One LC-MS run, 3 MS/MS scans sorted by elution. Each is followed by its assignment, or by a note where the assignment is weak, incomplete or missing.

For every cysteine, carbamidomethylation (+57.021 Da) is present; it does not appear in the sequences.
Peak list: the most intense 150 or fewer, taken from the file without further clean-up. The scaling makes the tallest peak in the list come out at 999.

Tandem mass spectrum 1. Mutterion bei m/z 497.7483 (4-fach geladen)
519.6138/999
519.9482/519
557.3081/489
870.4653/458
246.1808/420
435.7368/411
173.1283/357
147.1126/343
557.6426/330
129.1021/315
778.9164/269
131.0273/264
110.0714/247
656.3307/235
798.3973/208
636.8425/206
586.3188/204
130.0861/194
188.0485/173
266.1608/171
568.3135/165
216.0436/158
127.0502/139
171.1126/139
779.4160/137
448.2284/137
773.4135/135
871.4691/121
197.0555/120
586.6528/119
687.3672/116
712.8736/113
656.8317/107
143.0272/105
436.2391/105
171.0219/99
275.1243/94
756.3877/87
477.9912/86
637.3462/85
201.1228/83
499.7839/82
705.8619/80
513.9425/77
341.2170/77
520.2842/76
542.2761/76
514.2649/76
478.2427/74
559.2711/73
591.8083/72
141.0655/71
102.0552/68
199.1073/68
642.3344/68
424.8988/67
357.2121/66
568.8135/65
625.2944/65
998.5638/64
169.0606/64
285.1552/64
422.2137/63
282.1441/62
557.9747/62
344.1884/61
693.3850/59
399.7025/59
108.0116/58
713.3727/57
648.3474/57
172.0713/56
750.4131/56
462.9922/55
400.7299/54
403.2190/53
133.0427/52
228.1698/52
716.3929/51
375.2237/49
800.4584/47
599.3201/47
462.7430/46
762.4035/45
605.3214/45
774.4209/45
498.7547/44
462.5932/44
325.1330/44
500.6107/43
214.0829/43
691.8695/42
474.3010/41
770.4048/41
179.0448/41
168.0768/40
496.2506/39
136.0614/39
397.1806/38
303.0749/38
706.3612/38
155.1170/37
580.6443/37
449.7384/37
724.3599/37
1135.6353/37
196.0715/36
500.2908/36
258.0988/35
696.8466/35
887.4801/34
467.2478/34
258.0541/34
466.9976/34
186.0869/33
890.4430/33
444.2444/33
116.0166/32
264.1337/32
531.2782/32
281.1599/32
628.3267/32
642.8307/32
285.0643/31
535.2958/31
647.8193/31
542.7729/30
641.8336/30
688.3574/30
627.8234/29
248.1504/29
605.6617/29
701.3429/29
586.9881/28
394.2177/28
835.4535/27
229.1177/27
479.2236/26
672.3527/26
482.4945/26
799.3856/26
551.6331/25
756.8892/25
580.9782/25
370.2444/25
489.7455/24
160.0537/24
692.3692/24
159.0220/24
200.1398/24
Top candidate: GSVLSDPVSVEM(+15.99)PPGGESVK with an M+1 precursor
Match confidence: 75%
Fragment assignments: Imm-E = 102.0552; b2-H2O = 127.0502; y1-H2O = 129.1021; y1-NH3 = 130.0861; y1 = 147.1126; y2-H2O = 228.1698; y2 = 246.1808; b4 = 357.2121; b5 = 444.2444; a6 = 531.2782; b6 = 559.2711; y8 = 770.4048

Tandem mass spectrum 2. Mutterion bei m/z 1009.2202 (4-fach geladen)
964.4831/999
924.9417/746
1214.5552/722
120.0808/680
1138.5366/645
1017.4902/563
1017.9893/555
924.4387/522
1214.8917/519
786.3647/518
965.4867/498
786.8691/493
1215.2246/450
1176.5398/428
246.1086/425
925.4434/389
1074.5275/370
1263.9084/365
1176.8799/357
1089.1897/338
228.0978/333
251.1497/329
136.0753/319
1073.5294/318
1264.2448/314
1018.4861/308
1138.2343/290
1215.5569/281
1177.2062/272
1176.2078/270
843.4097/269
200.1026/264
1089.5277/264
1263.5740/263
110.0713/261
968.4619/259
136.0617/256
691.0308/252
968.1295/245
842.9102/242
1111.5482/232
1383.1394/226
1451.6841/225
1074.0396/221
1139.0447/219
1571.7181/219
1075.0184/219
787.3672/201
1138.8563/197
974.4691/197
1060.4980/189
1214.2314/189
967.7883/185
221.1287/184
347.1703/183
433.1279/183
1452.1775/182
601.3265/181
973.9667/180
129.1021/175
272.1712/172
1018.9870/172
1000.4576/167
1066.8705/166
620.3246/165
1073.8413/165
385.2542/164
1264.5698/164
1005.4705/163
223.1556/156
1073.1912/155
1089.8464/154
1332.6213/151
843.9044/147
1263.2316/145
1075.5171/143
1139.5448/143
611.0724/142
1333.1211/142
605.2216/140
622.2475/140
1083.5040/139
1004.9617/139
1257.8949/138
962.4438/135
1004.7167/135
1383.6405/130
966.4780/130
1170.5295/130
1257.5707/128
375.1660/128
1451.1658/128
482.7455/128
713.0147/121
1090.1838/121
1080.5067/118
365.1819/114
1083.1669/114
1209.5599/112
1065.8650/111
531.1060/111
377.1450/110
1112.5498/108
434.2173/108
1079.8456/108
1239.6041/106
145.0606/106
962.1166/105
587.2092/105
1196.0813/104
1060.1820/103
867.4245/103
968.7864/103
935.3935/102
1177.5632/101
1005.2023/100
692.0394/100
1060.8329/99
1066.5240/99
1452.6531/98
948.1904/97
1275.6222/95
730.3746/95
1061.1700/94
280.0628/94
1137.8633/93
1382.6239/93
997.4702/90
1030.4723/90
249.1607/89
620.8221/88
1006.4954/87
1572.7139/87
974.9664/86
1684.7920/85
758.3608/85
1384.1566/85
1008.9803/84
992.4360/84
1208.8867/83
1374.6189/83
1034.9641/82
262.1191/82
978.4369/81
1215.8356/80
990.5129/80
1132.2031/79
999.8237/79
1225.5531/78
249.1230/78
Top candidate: SGTFNDFSYLHTNCLELSVYLGCDKFPHESELPR with an M+1 precursor
Match confidence: 60%
Not ruled out: SGTFNDFSYLHTN(+0.98)CLELSVYLGCDKFPHESELPR [35%]
Fragment assignments (best match): Imm-H = 110.0713; Imm-F = 120.0808; Imm-Y = 136.0753; b2 = 145.0606; TF-CO internal = 221.1287; LH-CO internal = 223.1556; b3-H2O = 228.0978; b3 = 246.1086; TF internal = 249.1230; LH internal = 251.1497; FN internal = 262.1191; y2 = 272.1712; b4-H2O = 375.1660; FND internal = 377.1450; y3 = 385.2542; y7++ = 434.2173; y8++ = 482.7455; y5 = 601.3265; b6-NH3 = 605.2216; y10++ = 620.3246; y10++ iso1 = 620.8221; b6 = 622.2475; y6 = 730.3746; y13++ = 786.3647; y13++ iso1 = 786.8691; y13++ iso2 = 787.3672; y14++ = 842.9102; y14++ iso1 = 843.4097; y14++ iso2 = 843.9044; y7 = 867.4245; y15++ = 924.4387; y15++ iso1 = 924.9417; y15++ iso2 = 925.4434; b16-NH3++ = 935.3935; y8 = 964.4831; y8 iso1 = 965.4867; y24+++ = 967.7883; y24+++ iso1 = 968.1295; y24+++ iso2 = 968.4619; y16++ = 973.9667; y16++ iso1 = 974.4691; y16++ iso2 = 974.9664; b17++ = 1000.4576; precursor-NH3++++ = 1004.7167; precursor-NH3++++ iso1 = 1004.9617; y17++ = 1017.4902; y17++ iso1 = 1017.9893; y17++ iso2 = 1018.4861; y17++ iso3 = 1018.9870; b18-H2O++ = 1034.9641; y9 = 1111.5482; y9 iso1 = 1112.5498; y28+++ = 1137.8633; y19++ = 1138.5366; y19++ iso1 = 1139.0447; y19++ iso2 = 1139.5448; y29+++ = 1176.2078; y29+++ iso1 = 1176.5398; y29+++ iso2 = 1176.8799; y29+++ iso3 = 1177.2062; y30+++ = 1214.2314; y31+++ = 1263.2316; y31+++ iso1 = 1263.5740; y31+++ iso2 = 1263.9084; y31+++ iso3 = 1264.2448; y23++ = 1382.6239; y24++ = 1451.1658; b25-H2O++ = 1452.6531; y13 = 1571.7181; y13 iso1 = 1572.7139; y14 = 1684.7920

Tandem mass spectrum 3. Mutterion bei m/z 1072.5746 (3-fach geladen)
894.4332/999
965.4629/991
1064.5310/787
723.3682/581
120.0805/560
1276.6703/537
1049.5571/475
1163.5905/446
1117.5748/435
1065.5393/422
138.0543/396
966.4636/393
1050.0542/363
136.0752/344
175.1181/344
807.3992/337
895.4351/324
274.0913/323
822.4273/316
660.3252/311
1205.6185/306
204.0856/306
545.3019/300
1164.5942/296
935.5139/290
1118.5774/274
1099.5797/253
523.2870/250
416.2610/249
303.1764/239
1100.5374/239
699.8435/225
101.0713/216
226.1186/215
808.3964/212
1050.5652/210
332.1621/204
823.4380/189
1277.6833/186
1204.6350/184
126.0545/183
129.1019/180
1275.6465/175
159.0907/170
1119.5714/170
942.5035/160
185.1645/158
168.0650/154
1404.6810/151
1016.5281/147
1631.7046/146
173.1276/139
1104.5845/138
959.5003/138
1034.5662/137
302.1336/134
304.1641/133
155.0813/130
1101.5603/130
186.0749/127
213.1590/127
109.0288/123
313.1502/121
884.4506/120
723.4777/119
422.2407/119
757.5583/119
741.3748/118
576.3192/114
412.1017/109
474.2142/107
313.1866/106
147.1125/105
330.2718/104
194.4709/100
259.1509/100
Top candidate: M(+15.99)AILGLGSSIGTPPGGITAEVLVVASFDELQR with an M+1 precursor
Match confidence: 90%
Fragment assignments: Imm-Q = 101.0713; Imm-F = 120.0805; b2-CH4SO = 155.0813; y1 = 175.1181; VL-CO internal = 185.1645; VL internal = 213.1590; TAE internal = 302.1336; y2 = 303.1764; a3 = 304.1641; b3 = 332.1621; y3 = 416.2610; PPGGI internal = 422.2407; PPGGIT internal = 523.2870; y4 = 545.3019; y5 = 660.3252; y6 = 807.3992; y6 iso1 = 808.3964; y7 = 894.4332; y7 iso1 = 895.4351; b10 = 959.5003; y8 = 965.4629; y8 iso1 = 966.4636; b11 = 1016.5281; y20++ = 1049.5571; y20++ iso1 = 1050.0542; y20++ iso2 = 1050.5652; y9 = 1064.5310; y9 iso1 = 1065.5393; b12-H2O = 1099.5797; b12 = 1117.5748; b12 iso1 = 1118.5774; b12 iso2 = 1119.5714; y10 = 1163.5905; y10 iso1 = 1164.5942; y11 = 1276.6703; y11 iso1 = 1277.6833

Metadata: Cleaved with trypsin. Run on Q Exactive.